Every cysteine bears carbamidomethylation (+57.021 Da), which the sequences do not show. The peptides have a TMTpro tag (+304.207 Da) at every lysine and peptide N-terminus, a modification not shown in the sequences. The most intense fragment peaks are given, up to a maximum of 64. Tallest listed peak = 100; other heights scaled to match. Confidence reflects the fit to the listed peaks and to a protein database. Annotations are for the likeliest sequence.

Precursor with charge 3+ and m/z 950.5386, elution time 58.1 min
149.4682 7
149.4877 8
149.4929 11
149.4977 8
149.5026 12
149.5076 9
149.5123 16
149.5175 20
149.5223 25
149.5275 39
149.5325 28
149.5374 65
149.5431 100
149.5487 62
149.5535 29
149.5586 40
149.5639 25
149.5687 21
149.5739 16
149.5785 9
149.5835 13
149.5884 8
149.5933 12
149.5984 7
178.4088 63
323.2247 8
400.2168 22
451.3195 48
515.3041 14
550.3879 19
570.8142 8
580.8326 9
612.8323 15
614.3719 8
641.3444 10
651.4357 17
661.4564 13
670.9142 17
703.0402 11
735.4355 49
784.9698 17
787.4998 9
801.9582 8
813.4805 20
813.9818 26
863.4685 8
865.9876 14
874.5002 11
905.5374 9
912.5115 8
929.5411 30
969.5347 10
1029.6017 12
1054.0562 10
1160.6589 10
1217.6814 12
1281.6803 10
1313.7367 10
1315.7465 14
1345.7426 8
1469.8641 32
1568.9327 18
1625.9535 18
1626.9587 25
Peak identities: y1 at 451.32 | b7(2+) at 515.30 | y2 at 550.39 | y9-CH4SO(2+) at 580.83 | y9(2+) at 612.83 | b9(2+) at 614.37 | y10(2+) at 641.34 | y3 at 651.44 | b10(2+) at 670.91 | b11(2+) at 735.44 | b12(2+) at 784.97 | b13(2+) at 813.48 | b13(2+) 13C at 813.98 | y6-CH4SO at 905.54 | y5 at 912.51 | y6 at 969.53 | b7 at 1029.60 | y9-CH4SO at 1160.66 | y10-CH4SO at 1217.68 | y10 at 1281.68 | b11 at 1469.86 | b12 at 1568.93 | b13 at 1625.95 | b13 13C at 1626.96
Match: AALRPTDVVLEVGPGTGNM[+15.9949]TVK, almost certain
Formula: C112[13C]14H215N29[15N]4O38S | Mass error: -1.3 ppm | Share of listed intensity explained: 34% | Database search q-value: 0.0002 | Precursor neutral mass: 2848.594 Da | Order not fixed by the main ion series: A1-D7, P14-T16, N18-M19

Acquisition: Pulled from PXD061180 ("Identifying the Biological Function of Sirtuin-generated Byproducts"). Sample: Homo sapiens. Conditions of this sample: strain: HCT116; material: cell lysate; extract: soluble fraction after 48-58 °C heat gradient; multiplexed treatments: water control, O-acetyl-ADP-ribose, ADP-ribose, nicotinamide, NAD, AMP (1 mM each). For digestion, trypsin was used. Mass spectrometer Orbitrap Fusion Lumos, fragmentation HCD.